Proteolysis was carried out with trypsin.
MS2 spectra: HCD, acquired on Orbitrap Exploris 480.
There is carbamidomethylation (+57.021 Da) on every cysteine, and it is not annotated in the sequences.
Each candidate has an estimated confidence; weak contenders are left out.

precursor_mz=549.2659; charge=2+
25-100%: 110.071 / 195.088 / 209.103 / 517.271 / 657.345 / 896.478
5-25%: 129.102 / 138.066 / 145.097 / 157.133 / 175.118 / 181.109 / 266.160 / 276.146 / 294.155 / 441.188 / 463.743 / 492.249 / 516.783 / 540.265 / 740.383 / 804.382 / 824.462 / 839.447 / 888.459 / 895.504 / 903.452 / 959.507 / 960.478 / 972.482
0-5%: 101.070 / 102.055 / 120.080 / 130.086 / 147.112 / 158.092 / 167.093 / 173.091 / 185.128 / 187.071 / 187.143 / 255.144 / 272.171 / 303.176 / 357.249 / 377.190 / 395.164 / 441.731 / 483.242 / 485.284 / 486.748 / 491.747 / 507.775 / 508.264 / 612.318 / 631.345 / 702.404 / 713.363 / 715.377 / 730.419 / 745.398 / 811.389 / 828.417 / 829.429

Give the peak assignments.
175.12 is y1 +R, 303.18 is y3 +AG, 657.35 is y6 +PAW, 804.38 is y7 +M[Oxidation], 903.45 is y8 +V, 960.48 is y9 +G, 195.09 is b2 +HG, 294.16 is b3 +V, 441.19 is b4 +M[Oxidation], 158.09 is y1-NH3, 740.38 is y7-CH4SO, 839.45 is y8-CH4SO, 896.48 is y9-CH4SO, 276.15 is b3-H2O, 377.19 is b4-CH4SO, 167.09 is a2, 266.16 is a3, 517.27 is parent-CH4SO 2+, 540.27 is parent-H2O 2+, 110.07 is imm H

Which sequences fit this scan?
1) HGVM[Oxidation]PAWAGR - confident

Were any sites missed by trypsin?
None were missed.

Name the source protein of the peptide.
Cbb3-type cytochrome c oxidase subunit FixPc (fixPc, P72287, Rhizobium leguminosarum), residues 258 to 267; it is shared, with other genes numbering 2.